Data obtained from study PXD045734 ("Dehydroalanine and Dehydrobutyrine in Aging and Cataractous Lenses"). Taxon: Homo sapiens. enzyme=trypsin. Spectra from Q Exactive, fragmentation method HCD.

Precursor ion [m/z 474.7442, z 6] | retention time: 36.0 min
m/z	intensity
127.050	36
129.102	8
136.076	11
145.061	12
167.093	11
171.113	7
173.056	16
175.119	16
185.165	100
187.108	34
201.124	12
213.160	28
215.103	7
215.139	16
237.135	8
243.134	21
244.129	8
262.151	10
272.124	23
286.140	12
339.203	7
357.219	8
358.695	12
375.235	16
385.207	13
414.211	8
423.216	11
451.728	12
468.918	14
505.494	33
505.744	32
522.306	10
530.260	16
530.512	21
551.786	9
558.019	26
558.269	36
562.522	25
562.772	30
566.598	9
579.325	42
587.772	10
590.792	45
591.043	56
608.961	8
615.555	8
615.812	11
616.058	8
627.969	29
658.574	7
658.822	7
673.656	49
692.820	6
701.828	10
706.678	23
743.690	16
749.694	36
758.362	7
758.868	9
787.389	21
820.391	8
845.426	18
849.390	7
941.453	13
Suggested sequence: VLGDVIEVHGK[+57.0215]HEERQDEHGFISR
Probability: 35%
Other possibilities: VLGDVIEVHGKH[+57.0215]EERQDEHGFISR (prob. 15%); VLGDVIEVHGKHE[+57.0215]ERQDEHGFISR (prob. 5%); VLGDVIEVHGKHEE[+57.0215]RQDEHGFISR (prob. 5%)
Precursor neutral mass: 2842.422 Da
Assigned peaks for the leading candidate: 175.119: y1, 262.151: y2, 375.235: y3, 522.306: y4, 579.325: y5, 358.695: y6++, 845.426: y7, 423.216: y7++, 608.961: y14+++, 941.453: y15++, 627.969: y15+++, 673.656: y16+++, 706.678: y17+++, 749.694: y18+++, 787.389: y19+++, 213.160: b2, 385.207: b4, 414.211: y7-H2O++, 185.165: a2, 272.124: internal GDV, 286.140: internal LGD